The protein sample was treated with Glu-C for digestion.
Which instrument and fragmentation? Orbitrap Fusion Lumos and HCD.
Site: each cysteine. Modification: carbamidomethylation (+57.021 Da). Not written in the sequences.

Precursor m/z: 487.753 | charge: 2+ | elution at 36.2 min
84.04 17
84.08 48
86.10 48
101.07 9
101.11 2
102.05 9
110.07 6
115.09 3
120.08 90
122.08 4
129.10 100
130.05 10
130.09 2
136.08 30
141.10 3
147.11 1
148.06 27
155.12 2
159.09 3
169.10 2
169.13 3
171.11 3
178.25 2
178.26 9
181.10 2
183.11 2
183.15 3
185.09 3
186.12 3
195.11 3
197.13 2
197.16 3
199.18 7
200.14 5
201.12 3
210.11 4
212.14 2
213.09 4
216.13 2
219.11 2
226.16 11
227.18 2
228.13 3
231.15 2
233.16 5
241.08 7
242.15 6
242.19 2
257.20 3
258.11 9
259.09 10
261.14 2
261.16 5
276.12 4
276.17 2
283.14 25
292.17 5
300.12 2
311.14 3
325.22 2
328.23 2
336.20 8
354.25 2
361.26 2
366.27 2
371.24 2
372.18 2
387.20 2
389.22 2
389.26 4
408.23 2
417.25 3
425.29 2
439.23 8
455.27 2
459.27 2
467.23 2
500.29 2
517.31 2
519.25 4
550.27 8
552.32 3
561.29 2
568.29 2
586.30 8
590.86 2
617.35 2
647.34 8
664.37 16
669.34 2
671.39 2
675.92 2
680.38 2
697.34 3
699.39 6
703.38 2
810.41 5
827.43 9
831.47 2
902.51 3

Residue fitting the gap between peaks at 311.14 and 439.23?
The spacing of 128.09 matches lysine (K), whose residue mass is 128.09.

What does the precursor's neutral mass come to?
By the relation M = (m/z − 1.00728) × 2, M is 973.491 Da.

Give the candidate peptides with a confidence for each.
FYKFLQE
Confidence in the match: high

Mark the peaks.
immonium E-H2O 84.04; immonium K-NH3 84.08; immonium L/I 86.10; immonium Q 101.07; immonium K 101.11; immonium E 102.05; immonium F 120.08; y1-H2O 130.05; immonium Y 136.08; y1 148.06; int FL-CO 233.16; int LQ 242.15; y2-H2O 258.11; y2-NH3 259.09; int FL 261.16; y2 276.12; int KF 276.17; a2 283.14; int YK 292.17; b2 311.14; y3-NH3 372.18; int FLQ 389.22; int KFL 389.26; b3 439.23; int KFLQ 517.31; y4-NH3 519.25; int YKFL 552.32; b4-H2O 568.29; b4 586.30; y5-NH3 647.34; y5 664.37; a5 671.39; b5 699.39

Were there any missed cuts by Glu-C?
No.

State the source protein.
Nucleolar complex protein 2 homolog (NOC2L, Q9Y3T9), residues 83 to 89.

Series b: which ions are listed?
b2, b3, b4 and b5.